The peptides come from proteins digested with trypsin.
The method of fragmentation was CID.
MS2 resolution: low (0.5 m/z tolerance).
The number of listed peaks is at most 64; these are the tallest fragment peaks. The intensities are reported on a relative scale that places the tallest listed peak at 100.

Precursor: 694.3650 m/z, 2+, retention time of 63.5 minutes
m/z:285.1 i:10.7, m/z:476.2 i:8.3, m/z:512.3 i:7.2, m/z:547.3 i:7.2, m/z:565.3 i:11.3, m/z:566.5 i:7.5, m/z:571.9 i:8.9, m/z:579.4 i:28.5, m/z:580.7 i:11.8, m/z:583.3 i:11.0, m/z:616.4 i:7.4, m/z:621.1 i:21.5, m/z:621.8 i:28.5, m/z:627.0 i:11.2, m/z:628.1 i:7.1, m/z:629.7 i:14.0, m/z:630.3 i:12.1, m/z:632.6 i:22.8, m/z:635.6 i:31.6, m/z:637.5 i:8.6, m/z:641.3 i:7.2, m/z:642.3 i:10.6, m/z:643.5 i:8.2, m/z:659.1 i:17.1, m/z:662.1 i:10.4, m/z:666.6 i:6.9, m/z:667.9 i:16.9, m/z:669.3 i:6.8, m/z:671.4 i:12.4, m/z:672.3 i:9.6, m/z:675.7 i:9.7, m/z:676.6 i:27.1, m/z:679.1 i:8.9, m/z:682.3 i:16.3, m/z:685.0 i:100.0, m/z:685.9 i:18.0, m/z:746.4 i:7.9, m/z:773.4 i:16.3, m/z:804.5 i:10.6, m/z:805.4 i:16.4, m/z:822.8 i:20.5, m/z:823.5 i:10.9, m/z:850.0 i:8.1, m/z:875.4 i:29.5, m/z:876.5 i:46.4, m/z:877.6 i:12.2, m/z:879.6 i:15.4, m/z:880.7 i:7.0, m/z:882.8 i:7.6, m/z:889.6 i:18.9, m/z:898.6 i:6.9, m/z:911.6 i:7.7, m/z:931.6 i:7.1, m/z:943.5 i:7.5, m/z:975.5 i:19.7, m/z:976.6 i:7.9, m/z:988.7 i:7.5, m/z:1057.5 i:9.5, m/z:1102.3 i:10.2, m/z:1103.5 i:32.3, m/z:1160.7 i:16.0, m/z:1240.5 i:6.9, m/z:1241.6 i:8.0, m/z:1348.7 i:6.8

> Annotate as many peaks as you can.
[(285.1, "b2"), (565.3, "y5-H2O"), (579.4, "b9²⁺"), (583.3, "y5"), (616.4, "y10²⁺"), (635.6, "b10²⁺"), (642.3, "b5"), (685.0, "parent-H2O²⁺"), (746.4, "y6"), (805.4, "b6"), (875.4, "y7"), (988.7, "y8"), (1103.5, "y9")]

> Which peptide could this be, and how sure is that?
[Carbamidomethyl]-VKDLEYTNHLV [85%]; alternatively something else [15%]

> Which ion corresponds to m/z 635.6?
The peak at m/z 635.6 comes from b10²⁺, that is, the first 10 residues (VKDLEYTNHL), charge 2+.

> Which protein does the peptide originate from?
Aldo/keto reductase family protein (NWMN_1408, A0A0H3K8Q3), residues 292 to 302.

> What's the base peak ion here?
m/z: 685.0 | Ion: parent-H2O²⁺ | Description: the whole peptide after loss of water

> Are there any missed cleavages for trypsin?
Number missed: 1, directly after K2.